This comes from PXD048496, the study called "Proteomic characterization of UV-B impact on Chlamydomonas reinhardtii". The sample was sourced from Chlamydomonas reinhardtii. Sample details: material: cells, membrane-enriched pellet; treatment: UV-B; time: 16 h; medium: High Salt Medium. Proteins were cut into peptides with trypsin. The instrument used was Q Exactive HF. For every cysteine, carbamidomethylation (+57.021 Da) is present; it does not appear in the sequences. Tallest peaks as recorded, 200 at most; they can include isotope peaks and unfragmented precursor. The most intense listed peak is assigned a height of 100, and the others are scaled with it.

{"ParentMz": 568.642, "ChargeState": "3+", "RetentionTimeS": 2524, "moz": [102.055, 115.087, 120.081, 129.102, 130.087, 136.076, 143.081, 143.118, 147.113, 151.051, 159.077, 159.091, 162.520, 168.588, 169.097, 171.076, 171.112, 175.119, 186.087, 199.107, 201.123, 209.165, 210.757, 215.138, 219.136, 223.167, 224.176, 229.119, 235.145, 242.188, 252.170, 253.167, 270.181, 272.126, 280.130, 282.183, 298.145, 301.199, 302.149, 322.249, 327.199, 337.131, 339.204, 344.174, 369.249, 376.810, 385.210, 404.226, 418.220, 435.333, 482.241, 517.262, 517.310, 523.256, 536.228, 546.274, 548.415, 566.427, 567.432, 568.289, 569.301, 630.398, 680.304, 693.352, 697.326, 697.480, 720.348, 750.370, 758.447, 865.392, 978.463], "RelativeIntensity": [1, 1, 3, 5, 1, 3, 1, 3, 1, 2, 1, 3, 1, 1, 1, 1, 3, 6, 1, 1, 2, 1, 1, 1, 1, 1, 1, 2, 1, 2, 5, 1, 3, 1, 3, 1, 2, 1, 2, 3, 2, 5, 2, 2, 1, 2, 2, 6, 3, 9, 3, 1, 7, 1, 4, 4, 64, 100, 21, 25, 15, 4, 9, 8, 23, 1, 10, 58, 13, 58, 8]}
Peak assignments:
* 175.119 = y1 +R
* 404.226 = y3 +TQ
* 517.310 = y4 +I
* 630.398 = y5 +L
* 758.447 = y6 +Q
* 171.112 = b2 +AV
* 270.181 = b3 +V
* 252.170 = b3-H2O
* 143.118 = a2
* 242.188 = a3
* 102.055 = imm E
* 136.076 = imm Y
Likeliest peptide: AVVAQYNAEQLITQR - 0.90
Chemical formula: C74H122N22O24
Calculated monoisotopic mass: 1702.9002 Da
Share of listed intensity explained: 11%
Bonds covered: 7 of 14
Neutral mass: 1702.904 Da
Order not shown by the fragments: A1-V2, A4-E9, T13-Q14